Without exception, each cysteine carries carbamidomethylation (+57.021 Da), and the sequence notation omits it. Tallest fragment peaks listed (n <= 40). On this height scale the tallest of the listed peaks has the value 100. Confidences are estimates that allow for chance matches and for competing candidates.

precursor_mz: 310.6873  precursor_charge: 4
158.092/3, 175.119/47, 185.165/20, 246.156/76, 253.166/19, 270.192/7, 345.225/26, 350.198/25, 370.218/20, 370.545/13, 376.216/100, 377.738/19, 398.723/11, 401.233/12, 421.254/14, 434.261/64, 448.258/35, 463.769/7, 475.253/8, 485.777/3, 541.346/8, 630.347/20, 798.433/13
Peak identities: y(1)-NH3 158.092 | y(1) 175.119 | y(2) 246.156 | b(2)-NH3 253.166 | b(2) 270.192 | y(3) 345.225 | b(6)++ 350.198 | y(10)+++ 376.216 | y(7)++ 377.738 | b(7)++ 398.723 | y(8)++ 421.254 | b(8)++ 448.258 | y(9)++ 485.777 | y(5) 541.346
Call: LRESGRPVVAR
Assignment confidence: 99%
Cleavages seen: 9 of 10
Neutral mass: 1238.720 Da
Residues whose order the peaks leave open: G5-R6

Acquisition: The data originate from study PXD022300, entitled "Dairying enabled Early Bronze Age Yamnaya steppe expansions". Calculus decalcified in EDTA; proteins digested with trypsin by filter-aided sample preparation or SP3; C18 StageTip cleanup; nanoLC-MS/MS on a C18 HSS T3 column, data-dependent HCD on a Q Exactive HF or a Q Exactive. Conditions of this sample: organism: Homo sapiens; material: dental calculus (ancient). Protease used: trypsin. Acquired on Q Exactive HF.